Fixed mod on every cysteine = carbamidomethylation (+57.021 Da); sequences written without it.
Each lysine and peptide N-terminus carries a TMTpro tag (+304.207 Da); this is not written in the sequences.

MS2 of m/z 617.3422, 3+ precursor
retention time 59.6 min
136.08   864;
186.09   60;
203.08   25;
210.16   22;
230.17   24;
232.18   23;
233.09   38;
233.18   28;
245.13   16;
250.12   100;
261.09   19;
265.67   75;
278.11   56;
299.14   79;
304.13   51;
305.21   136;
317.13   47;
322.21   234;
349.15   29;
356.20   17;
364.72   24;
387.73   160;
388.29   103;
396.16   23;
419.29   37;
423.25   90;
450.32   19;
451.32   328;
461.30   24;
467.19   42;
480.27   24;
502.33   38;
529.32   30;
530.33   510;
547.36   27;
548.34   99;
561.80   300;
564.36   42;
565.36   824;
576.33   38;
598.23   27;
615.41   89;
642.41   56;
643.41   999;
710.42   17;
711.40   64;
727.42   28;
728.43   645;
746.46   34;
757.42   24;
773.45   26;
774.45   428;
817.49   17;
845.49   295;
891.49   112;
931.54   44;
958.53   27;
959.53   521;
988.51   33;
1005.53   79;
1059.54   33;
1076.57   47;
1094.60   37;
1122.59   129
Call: PQLMANYYNK [secure, 99%]
Modifications: only the fixed ones
Molecular formula: C72[13C]14H134N16[15N]4O22S
Precursor mass error: -0.3 ppm
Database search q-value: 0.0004
Protein: Eukaryotic translation initiation factor 3 subunit A (Eif3a, P23116)
Location: 269-278
Order not shown by the fragments: P1-Q2
Peak labels: 451.32: y1; 565.36: y2; 728.43: y3; 364.72: y3^2+; 891.49: y4; 1005.53: y5; 1076.57: y6; 530.33: b2; 643.41: b3; 774.45: b4; 845.49: b5; 959.53: b6; 1122.59: b7; 547.36: y2-H2O; 548.34: y2-NH3; 710.42: y3-H2O; 711.40: y3-NH3; 356.20: y3-NH3^2+; 988.51: y5-NH3; 1059.54: y6-NH3; 757.42: b4-NH3; 502.33: a2; 615.41: a3; 746.46: a4; 817.49: a5; 931.54: a6; 1094.60: a7; 186.09: internal-AN; 203.08: internal-MA; 245.13: internal-LM; 250.12: internal-NY-CO; 278.11: internal-NY; 317.13: internal-MAN; 349.15: internal-ANY; 136.08: Imm-Y; 305.21: tag ion

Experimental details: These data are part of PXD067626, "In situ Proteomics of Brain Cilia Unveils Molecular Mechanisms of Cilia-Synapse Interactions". The biological material was derived from Mus musculus. Protease: trypsin. Precursors were fragmented using HCD.